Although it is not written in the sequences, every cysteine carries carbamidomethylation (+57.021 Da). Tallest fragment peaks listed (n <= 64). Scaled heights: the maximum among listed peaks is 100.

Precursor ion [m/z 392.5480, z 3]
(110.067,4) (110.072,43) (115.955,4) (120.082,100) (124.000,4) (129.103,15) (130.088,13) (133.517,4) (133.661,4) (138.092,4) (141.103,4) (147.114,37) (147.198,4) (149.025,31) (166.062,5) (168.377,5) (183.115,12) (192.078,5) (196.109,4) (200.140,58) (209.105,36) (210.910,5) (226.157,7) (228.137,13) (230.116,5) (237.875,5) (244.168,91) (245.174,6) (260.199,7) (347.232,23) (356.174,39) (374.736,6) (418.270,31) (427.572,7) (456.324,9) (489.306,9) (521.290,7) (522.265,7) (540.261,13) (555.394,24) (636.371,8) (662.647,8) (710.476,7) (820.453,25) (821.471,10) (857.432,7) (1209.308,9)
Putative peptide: FAHPSFAASLK 99%
Calculated mass: 1174.6135 Da
Matched intensity: 48%
Source protein: Dapper homolog 2 (DACT2, Q5SW24)
Location: 478-488
Peak assignments:
(110.067,4)[?] (110.072,43)[H immonium] (115.955,4)[?] (120.082,100)[F immonium] (124.000,4)[?] (129.103,15)[y1-H2O] (130.088,13)[y1-NH3] (133.517,4)[?] (133.661,4)[?] (138.092,4)[?] (141.103,4)[?] (147.114,37)[y1] (147.198,4)[?] (149.025,31)[?] (166.062,5)[?] (168.377,5)[?] (183.115,12)[?] (192.078,5)[?] (196.109,4)[?] (200.140,58)[?] (209.105,36)[int AH] (210.910,5)[?] (226.157,7)[?] (228.137,13)[?] (230.116,5)[int AAS] (237.875,5)[?] (244.168,91)[?] (245.174,6)[?] (260.199,7)[y2] (347.232,23)[y3] (356.174,39)[b3] (374.736,6)[?] (418.270,31)[y4] (427.572,7)[?] (456.324,9)[?] (489.306,9)[y5] (521.290,7)[?] (522.265,7)[?] (540.261,13)[b5] (555.394,24)[?] (636.371,8)[y6] (662.647,8)[?] (710.476,7)[?] (820.453,25)[?] (821.471,10)[?] (857.432,7)[?] (1209.308,9)[?]

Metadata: Derived from Homo sapiens. The technique used to fragment the peptides was HCD.